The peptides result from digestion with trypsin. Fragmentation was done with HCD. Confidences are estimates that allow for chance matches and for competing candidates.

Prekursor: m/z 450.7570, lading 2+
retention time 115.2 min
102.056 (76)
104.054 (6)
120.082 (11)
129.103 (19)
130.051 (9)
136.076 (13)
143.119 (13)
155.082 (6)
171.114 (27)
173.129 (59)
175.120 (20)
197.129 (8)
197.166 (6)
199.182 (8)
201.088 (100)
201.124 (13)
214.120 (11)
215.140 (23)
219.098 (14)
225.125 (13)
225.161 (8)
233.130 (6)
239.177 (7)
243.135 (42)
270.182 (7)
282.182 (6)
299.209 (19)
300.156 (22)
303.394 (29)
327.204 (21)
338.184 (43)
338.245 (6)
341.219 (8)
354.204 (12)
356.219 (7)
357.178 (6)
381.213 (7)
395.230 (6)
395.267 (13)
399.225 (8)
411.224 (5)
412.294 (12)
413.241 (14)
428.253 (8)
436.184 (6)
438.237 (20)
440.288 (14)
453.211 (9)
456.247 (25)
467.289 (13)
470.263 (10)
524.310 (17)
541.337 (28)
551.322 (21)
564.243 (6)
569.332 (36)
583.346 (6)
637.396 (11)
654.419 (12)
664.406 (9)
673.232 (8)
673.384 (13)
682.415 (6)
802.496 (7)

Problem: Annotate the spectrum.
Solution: 219.098 -> y(2); 171.114 -> b(2); 270.182 -> b(3); 327.204 -> b(4); 440.288 -> b(5); 569.332 -> b(6); 682.415 -> b(7); 201.088 -> y(2)-H2O; 551.322 -> b(6)-H2O; 664.406 -> b(7)-H2O; 143.119 -> a(2); 299.209 -> a(4); 412.294 -> a(5); 541.337 -> a(6); 654.419 -> a(7); 214.120 -> internal-GVG; 300.156 -> internal-GLE; 356.219 -> internal-LEL; 399.225 -> internal-VGLE; 413.241 -> internal-GLEL; 102.056 -> immonium E

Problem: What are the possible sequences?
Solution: IGVGLELEA
Estimated confidence: 99%

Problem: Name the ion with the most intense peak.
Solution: The ion y(2)-H2O gives the peak at m/z 201.088; it corresponds to the last 2 residues (EA), charge 1+ after loss of water.

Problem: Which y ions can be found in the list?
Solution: y2.

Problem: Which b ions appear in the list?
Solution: b2, b3, b4, b5, b6 and b7.